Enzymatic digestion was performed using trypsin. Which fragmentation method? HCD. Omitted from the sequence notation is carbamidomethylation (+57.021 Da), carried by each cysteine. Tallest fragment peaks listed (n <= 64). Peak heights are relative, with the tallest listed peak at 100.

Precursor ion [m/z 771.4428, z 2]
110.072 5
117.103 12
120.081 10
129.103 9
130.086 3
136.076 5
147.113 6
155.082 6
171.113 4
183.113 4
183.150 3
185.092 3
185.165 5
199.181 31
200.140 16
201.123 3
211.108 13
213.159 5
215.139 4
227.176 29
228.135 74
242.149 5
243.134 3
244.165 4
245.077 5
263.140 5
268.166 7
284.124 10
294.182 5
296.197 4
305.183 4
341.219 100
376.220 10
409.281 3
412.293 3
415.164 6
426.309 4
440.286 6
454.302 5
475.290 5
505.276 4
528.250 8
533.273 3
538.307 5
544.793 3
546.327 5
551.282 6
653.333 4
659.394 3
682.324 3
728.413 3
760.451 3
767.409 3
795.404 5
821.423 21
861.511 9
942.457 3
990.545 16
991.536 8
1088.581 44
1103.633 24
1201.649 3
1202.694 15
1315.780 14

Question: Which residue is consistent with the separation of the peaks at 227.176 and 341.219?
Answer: gap=114.043; residue=asparagine (N); residue mass=114.043

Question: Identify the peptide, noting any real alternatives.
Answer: IINLPGLPADMLFK
Confidence: 0.99

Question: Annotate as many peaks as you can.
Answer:
m/z 120.081: imm. F
m/z 129.103: y1-H2O
m/z 130.086: y1-NH3
m/z 147.113: y1
m/z 155.082: internal PG
m/z 171.113: internal GL
m/z 199.181: a2
m/z 227.176: b2
m/z 268.166: internal LPG
m/z 284.124: internal PAD
m/z 294.182: y2
m/z 341.219: b3
m/z 415.164: internal PADM
m/z 426.309: a4
m/z 454.302: b4
m/z 528.250: internal PADML
m/z 538.307: y4
m/z 544.793: y10++
m/z 551.282: internal PGLPAD
m/z 653.333: y5
m/z 821.423: y7
m/z 991.536: y9
m/z 1088.581: y10
Probable second peptide in the scan: VQLVIETTLAVAGTK, 2+, precursor 771.96. Ions: b2 228.135, y3 305.183, y4 376.220, b4 440.286, y5 475.290, y6 546.327, y10 990.545, y11 1103.633, y12 1202.694, y13 1315.780